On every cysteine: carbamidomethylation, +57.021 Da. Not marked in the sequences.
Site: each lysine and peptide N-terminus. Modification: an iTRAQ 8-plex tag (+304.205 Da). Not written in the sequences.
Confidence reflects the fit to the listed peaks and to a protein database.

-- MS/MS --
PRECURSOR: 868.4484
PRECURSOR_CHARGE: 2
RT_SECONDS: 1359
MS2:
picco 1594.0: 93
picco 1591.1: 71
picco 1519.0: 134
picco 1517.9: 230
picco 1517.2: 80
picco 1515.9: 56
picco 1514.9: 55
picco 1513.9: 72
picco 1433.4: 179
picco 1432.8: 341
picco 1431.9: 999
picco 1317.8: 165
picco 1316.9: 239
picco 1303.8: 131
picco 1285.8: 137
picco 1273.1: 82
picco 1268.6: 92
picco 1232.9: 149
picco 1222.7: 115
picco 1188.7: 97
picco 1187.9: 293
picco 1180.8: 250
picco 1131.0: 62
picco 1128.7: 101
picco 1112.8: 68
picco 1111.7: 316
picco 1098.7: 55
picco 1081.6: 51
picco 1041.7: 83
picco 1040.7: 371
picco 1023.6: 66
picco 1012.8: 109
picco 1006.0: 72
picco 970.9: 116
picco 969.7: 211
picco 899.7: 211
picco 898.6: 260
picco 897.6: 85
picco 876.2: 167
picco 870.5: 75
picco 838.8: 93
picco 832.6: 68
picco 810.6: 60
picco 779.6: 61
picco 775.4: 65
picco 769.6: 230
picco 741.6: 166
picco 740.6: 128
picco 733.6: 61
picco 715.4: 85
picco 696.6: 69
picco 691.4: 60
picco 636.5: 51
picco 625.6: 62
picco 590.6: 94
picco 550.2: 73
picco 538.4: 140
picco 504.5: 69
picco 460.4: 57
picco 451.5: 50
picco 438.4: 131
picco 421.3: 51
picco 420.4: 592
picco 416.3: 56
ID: DEGYEAAASSK
Match confidence: very high, 99%
Chemical formula: C60[13C]14H118N18[15N]2O27 | Monoisotopic mass: 1734.8886 Da | Precursor error: -3.6 ppm | Intensity explained: 41% | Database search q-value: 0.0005 | Observed mass: 1734.882 Da | Residues the ladder does not order: G3-Y4
Fragment matches: [(420.4, "b1+"), (421.3, "b1+ isotope"), (451.5, "y1+"), (538.4, "y2+"), (625.6, "y3+"), (696.6, "y4+"), (741.6, "a4+"), (769.6, "b4+"), (838.8, "y6+"), (898.6, "b5+"), (969.7, "b6+"), (1023.6, "b7-NH3+"), (1040.7, "b7+"), (1041.7, "b7+ isotope"), (1111.7, "b8+"), (1187.9, "y9+"), (1188.7, "y9+ isotope"), (1285.8, "b10+"), (1316.9, "y10+"), (1317.8, "y10+ isotope")]

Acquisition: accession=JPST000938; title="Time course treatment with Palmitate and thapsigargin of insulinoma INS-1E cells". Material from Rattus rattus was analysed. Recorded for this sample: material: INS-1E insulinoma cells; strain: INS-1E. The enzyme used for digestion was trypsin. Mass spectrometer: LTQ Orbitrap Velos. Fragmentation method: CID. Low-resolution MS/MS; allow 0.5 m/z on fragment masses.